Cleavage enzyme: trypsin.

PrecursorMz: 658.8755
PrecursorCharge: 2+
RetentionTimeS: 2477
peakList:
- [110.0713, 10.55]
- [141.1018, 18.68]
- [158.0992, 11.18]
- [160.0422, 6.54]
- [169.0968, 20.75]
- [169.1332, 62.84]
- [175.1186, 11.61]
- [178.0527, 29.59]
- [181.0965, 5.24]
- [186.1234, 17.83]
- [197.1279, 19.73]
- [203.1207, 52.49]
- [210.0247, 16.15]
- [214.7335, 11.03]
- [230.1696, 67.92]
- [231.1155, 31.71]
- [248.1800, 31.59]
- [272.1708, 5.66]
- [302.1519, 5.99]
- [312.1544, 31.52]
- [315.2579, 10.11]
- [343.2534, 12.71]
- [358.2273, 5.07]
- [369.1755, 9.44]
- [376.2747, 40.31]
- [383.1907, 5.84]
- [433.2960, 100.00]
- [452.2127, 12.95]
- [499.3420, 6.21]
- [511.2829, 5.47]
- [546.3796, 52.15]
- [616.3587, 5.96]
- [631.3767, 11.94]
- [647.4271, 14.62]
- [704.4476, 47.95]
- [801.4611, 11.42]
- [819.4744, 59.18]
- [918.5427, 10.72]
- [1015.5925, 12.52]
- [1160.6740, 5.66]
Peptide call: MVAPVDGTIGK[+229.1629] (99%)
Modifications: a TMT 6/10/11-plex tag on K11 | Calculated mass: 1315.7373 Da | Precursor mass error: -0.6 ppm | Share of listed intensity explained: 74% | Backbone bonds with an ion: 9 of 10 | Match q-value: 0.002
Assigned peaks:
| m/z | ion |
|---|---|
| 141.1018 | int(AP-CO) |
| 169.0968 | int(AP) |
| 169.1332 | int(PV-CO) |
| 197.1279 | int(PV) |
| 203.1207 | a2+ |
| 230.1696 | tag ion |
| 231.1155 | b2+ |
| 302.1519 | b3+ |
| 312.1544 | int(PVD) |
| 369.1755 | int(PVDG) |
| 376.2747 | y1+ |
| 383.1907 | int(APVD) |
| 433.2960 | y2+ |
| 546.3796 | y3+ |
| 647.4271 | y4+ |
| 704.4476 | y5+ |
| 801.4611 | y6-H2O+ |
| 819.4744 | y6+ |
| 918.5427 | y7+ |
| 1015.5925 | y8+ |